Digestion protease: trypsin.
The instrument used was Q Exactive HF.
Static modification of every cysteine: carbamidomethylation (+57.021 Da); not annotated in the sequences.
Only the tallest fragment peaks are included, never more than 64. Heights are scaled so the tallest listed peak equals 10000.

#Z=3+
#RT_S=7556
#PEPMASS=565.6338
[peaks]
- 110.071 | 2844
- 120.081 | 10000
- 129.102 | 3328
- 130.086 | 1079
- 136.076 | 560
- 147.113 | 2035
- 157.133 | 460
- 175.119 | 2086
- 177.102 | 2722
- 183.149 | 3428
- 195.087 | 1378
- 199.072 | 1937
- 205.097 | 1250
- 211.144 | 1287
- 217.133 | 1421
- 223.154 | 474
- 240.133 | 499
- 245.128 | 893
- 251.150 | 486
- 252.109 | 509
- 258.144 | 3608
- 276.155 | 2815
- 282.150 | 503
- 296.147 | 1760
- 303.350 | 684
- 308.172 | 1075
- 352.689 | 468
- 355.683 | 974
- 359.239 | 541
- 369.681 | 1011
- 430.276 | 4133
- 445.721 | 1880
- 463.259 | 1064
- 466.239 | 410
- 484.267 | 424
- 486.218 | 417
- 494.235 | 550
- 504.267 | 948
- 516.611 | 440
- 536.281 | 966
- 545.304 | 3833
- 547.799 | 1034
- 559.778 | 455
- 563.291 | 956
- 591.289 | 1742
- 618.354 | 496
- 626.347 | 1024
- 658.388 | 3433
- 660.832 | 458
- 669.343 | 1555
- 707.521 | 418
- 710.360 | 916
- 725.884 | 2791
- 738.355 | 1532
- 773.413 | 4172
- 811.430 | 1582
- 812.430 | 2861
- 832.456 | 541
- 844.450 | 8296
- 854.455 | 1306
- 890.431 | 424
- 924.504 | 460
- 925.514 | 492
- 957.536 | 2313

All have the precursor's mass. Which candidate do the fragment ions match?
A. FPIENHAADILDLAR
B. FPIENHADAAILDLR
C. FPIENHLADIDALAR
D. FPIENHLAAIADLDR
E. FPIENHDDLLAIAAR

C, sequence FPIENHLADIDALAR. Compare the matched b and y ions: 9 for A, 8 for B, 14 for C, 10 for D and 9 for E.

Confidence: 0.99
Identified fragments: 110.071 [imm H] | 120.081 [imm F] | 175.119 [y1] | 183.149 [internal-PI-CO] | 211.144 [internal-PI] | 217.133 [a2] | 223.154 [internal-HL-CO] | 245.128 [b2] | 251.150 [internal-HL] | 252.109 [internal-NH] | 359.239 [y3] | 369.681 [b6++] | 430.276 [y4] | 494.235 [internal-IENH] | 516.611 [y14+++] | 545.304 [y5] | 547.799 [y10++] | 591.289 [internal-PIENH] | 658.388 [y6] | 660.832 [y12-NH3++] | 669.343 [y12++] | 710.360 [a6] | 725.884 [y13++] | 738.355 [b6] | 773.413 [y7] | 844.450 [y8] | 957.536 [y9]